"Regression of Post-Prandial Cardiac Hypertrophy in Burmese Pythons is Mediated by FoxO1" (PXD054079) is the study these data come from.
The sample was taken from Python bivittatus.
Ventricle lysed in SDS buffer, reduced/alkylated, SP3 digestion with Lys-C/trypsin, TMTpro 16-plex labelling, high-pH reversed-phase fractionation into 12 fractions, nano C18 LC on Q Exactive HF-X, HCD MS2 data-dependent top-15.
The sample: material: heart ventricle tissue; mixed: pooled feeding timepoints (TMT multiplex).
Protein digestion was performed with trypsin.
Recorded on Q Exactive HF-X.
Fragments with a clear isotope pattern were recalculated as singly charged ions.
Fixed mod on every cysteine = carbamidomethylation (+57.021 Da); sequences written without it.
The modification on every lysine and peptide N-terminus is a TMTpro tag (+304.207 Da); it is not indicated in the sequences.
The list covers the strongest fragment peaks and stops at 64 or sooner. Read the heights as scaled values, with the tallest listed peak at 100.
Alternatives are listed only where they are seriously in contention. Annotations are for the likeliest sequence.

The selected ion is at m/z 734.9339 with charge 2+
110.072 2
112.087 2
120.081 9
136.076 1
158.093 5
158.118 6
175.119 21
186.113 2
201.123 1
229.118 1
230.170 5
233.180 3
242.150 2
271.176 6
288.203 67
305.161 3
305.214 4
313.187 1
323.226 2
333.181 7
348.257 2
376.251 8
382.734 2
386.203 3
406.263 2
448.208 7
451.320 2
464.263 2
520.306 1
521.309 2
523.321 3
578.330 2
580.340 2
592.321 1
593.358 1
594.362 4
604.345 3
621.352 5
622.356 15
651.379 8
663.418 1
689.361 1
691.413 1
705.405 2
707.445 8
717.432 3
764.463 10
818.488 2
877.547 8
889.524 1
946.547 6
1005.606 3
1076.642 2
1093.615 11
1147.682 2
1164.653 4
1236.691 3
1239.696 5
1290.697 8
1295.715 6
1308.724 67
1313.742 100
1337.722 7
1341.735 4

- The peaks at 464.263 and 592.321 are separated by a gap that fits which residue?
  Observed 128.058, residue mass 128.059, matched to glutamine (Q).

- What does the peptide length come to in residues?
  Peptide length = 11 residues.

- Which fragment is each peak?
  y1+ 175.119 | y4+ 464.263 | y5+ 592.321 | y6+ 705.405 | y7+ 818.488 | y8+ 889.524 | y9+ 946.547 | y10+ 1093.615 | b1+ 376.251 | b2+ 523.321 | b3+ 580.340 | b4+ 651.379 | b5+ 764.463 | b6+ 877.547 | b7+ 1005.606 | b8+ 1076.642 | b9+ 1147.682 | y1-NH3+ 158.093 | y2-NH3+ 305.161 | a1+ 348.257 | GAL internal 242.150 | LQA internal 313.187 | immonium R-NH3 112.087 | immonium F 120.081 | cleaved tag 305.214

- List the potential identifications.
  AFGALLQAAFR
Confidence: confident
Other contenders: nothing close

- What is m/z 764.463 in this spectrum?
  At m/z 764.463: b5+, corresponding to the first 5 residues (AFGAL), charge 1+.